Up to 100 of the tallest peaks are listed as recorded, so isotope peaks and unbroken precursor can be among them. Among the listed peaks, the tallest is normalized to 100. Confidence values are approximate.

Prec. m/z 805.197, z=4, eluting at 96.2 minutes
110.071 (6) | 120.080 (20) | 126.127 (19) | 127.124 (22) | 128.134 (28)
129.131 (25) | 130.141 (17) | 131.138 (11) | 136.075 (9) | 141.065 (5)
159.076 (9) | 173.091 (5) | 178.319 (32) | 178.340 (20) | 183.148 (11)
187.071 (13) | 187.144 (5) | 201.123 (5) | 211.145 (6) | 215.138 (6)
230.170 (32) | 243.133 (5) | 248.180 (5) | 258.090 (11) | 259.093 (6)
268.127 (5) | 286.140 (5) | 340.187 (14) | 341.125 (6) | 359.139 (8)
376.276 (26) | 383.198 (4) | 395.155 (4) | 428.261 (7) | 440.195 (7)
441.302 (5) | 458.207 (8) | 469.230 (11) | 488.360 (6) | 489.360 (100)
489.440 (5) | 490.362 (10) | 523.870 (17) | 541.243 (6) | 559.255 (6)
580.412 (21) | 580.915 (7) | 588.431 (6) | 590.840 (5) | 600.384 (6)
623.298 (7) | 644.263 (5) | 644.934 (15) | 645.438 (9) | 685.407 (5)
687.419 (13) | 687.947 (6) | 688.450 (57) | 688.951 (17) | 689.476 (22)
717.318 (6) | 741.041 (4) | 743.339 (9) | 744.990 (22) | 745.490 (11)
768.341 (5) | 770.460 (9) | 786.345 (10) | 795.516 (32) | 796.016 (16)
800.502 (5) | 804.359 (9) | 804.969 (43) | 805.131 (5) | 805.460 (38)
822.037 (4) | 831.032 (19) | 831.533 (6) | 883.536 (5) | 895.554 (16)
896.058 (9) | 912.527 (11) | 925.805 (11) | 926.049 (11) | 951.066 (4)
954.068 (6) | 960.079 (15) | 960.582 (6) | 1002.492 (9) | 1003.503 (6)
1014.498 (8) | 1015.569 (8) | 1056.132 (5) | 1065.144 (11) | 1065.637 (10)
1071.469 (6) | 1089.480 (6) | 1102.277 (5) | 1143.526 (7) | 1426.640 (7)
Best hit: GEVPC[+57.0215]TVTSASPLEEATLSELK[+229.1629]TVLK[+229.1629]
Match probability: 99%
Competing matches: none in contention
Bond coverage: 17 of 25; Species: Homo sapiens; Measured neutral mass: 3216.759 Da; Order taken from the database: G1-E2, P4-V7, T8-S11, P12-L13
Annotated peaks: 376.276 (y1); 489.360 (y2); 588.431 (y3); 689.476 (y4); 523.870 (y5++); 580.412 (y6++); 644.934 (y7++); 688.450 (y8++); 744.990 (y9++); 795.516 (y10++); 831.032 (y11++); 895.554 (y12++); 960.079 (y13++); 1065.144 (y15++); 187.071 (b2); 286.140 (b3); 743.339 (b7); 1089.480 (b11); 951.066 (y13-H2O++); 1056.132 (y15-H2O++); 268.127 (b3-H2O); 1071.469 (b11-H2O); 159.076 (a2); 173.091 (internal AT); 183.148 (internal PL-CO); 187.144 (internal TL-CO); 201.123 (internal TV); 211.145 (internal PL); 215.138 (internal TL); 243.133 (internal LE); 258.090 (internal PC[+57.0215]); 259.093 (internal EE); 340.187 (internal PLE); 341.125 (internal PC[+57.0215]T-H2O); 359.139 (internal PC[+57.0215]T); 458.207 (internal VPC[+57.0215]T); 469.230 (internal PLEE); 559.255 (internal PC[+57.0215]TVT); 687.419 (internal SELK[+229.1629]); 230.170 (whole tag); 126.127 (tag reporter); 127.124 (tag reporter); 128.134 (tag reporter); 129.131 (tag reporter); 130.141 (tag reporter); 131.138 (tag reporter); 490.362 (y2 13C); 580.915 (y6++ 13C); 645.438 (y7++ 13C); 688.951 (y8++ 13C); 745.490 (y9++ 13C); 796.016 (y10++ 13C); 831.533 (y11++ 13C); 896.058 (y12++ 13C); 960.582 (y13++ 13C); 1065.637 (y15++ 13C)

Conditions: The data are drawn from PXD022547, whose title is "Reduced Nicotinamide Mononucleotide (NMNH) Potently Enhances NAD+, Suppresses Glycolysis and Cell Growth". Sample from Homo sapiens. Experimental condition: material: cultured cells. The proteins were cleaved with trypsin. Note that the data were acquired on Orbitrap Fusion Lumos with HCD fragmentation.